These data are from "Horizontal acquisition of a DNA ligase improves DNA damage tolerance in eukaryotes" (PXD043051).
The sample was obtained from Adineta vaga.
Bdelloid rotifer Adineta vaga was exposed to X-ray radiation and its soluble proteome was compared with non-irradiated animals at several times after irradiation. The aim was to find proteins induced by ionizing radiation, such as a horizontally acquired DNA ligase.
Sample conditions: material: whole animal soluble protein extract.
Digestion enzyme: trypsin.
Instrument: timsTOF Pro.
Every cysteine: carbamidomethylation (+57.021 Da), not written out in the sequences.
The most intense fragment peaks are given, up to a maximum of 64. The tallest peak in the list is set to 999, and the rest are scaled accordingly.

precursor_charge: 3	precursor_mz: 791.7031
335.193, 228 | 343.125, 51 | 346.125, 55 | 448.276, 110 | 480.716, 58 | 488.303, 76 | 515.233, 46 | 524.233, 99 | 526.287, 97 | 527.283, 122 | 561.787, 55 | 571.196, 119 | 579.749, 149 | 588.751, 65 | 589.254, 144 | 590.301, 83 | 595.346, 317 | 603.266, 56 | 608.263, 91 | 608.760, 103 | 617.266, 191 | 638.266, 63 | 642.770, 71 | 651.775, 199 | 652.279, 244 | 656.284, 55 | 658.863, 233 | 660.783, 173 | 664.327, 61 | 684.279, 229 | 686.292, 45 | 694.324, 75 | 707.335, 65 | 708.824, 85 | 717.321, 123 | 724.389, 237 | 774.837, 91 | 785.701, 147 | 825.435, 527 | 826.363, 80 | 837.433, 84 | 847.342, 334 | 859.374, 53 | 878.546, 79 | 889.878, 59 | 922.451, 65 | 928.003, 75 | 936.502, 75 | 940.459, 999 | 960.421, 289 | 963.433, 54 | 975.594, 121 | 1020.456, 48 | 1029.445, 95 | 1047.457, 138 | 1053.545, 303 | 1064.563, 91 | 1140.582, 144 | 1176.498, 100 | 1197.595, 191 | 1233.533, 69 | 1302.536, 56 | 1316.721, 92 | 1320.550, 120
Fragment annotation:
y3 +TSK	335.193
y4 +I	448.276
y5 +F	595.346
y6 +E	724.389
y7 +T	825.435
y8 +D	940.459
y9 +L	1053.545
y9++	527.283
y10 +S	1140.582
b5	571.196
b6 +I	684.279
b7 +Y	847.342
b8 +L	960.421
b8++	480.716
b9 +S	1047.457
b9++	524.233
b17++	963.433
y8-H2O	922.451
y10-H2O++	561.787
b9-H2O	1029.445
b9-H2O++	515.233
a6	656.284
internal DTE	346.125
Peptide call: TDGCHIYLSSVSLDTEFITSK
Reliability: 90%
Mods: only the fixed ones | Chemical formula: C103H161N25O37S | Monoisotopic mass: 2372.1206 Da | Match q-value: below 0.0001 | Neutral mass: 2372.087 Da